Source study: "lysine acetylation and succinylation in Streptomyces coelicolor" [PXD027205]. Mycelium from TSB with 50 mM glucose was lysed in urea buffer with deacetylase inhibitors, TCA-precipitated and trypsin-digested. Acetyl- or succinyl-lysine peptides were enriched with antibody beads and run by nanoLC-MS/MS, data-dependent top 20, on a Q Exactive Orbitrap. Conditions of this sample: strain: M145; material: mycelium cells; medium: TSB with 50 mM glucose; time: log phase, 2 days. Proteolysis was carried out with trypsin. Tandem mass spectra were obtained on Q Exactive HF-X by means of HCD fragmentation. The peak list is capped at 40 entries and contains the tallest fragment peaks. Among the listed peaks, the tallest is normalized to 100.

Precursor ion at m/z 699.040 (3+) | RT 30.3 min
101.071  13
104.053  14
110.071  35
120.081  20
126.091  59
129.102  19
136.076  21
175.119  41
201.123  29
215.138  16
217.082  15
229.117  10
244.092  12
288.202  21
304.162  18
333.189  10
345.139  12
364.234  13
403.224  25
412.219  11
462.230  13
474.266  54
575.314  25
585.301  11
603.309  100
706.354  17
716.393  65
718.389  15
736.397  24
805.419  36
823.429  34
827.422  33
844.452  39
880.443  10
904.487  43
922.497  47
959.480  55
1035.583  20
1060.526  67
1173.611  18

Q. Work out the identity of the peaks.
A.
y1 +R	175.119
y2 +E	304.162
y4 +AV	474.266
y5 +E	603.309
y6 +L	716.393
y7 +Q	844.452
y8 +D	959.480
y9 +T	1060.526
y10 +L	1173.611
b3 +LLH	364.234
b6 +DSK[+42.0106]	736.397
b7 +S	823.429
b7++	412.219
b8 +V	922.497
b9 +L	1035.583
y5-H2O	585.301
y7-NH3	827.422
b6-H2O	718.389
b7-H2O	805.419
b8-H2O	904.487
internal VE-CO	201.123
internal LT	215.138
internal TD	217.082
internal VE	229.117
internal DQ	244.092
internal TDQ	345.139
imm. Q	101.071
imm. H	110.071
imm. K(ac)-NH3	126.091

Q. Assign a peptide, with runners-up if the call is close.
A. LLHDSK[+42.0106]SVLTDQLEAVER
Posterior probability: 0.99
Other possibilities: none close